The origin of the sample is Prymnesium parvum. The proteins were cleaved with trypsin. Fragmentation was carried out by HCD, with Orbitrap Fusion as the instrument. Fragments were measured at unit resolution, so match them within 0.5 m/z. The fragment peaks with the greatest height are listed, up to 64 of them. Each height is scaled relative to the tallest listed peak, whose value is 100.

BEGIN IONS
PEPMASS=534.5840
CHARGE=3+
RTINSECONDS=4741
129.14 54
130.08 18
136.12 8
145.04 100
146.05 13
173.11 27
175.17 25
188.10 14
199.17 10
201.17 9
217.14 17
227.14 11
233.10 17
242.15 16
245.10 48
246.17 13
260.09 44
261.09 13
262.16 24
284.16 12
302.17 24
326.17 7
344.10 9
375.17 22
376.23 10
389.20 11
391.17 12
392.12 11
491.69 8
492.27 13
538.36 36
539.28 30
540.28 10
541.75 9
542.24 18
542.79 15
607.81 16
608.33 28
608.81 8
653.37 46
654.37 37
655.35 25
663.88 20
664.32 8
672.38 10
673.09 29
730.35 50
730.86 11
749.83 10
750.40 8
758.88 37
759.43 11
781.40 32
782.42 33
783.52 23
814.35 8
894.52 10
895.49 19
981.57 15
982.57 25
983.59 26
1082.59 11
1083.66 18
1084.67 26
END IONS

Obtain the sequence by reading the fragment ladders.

The precursor is at m/z 534.5840, its charge is 3+, and its neutral mass is 1600.730 Da.

Reading from the C-terminal end, the y series starts at water plus a proton (19.018):
y1 175.17: +156.15 = R
y2 262.16: +86.99 = S
y3 375.17: +113.01 = L/I
y4 538.36: +163.19 = Y
y5 653.37: +115.01 = D
y6 781.40: +128.03 = K/Q
y7 894.52: +113.12 = L/I
y8 981.57: +87.05 = S
y9 1082.59: +101.02 = T
From the final y ion to the full peptide (MH+): 519.15 = a gap, left open

From the N-terminus, the b series, with one proton (1.007) as its origin:
b2 145.04: +144.03 = maybe G + S; order not shown
b3 260.09: +115.05 = D
b4 389.20: +129.11 = E

Between the cleavages of b 389.20 and y 1082.59, by the precursor mass: 130.95 = M

The steps fix [144.03 Da]DEMTSL(K/Q)DYLSR, where a mass stands for residues that they leave open. Mass does not tell L from I, so L stands for either.

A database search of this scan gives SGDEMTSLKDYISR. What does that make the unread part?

Gap 144.03 -> SG (144.053)
Total: 1600.740 Da calculated, 1600.730 Da from the precursor.

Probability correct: 0.99
Peak annotations: 136.12: imm(Y); 145.04: b2; 175.17: y1; 188.10: y3++; 242.15: b3-H2O; 245.10: y2-NH3; 260.09: b3; 262.16: y2; 375.17: y3; 389.20: b4; 491.69: y8++; 538.36: y4; 541.75: y9++; 607.81: y10++; 653.37: y5; 781.40: y6; 894.52: y7; 981.57: y8; 1082.59: y9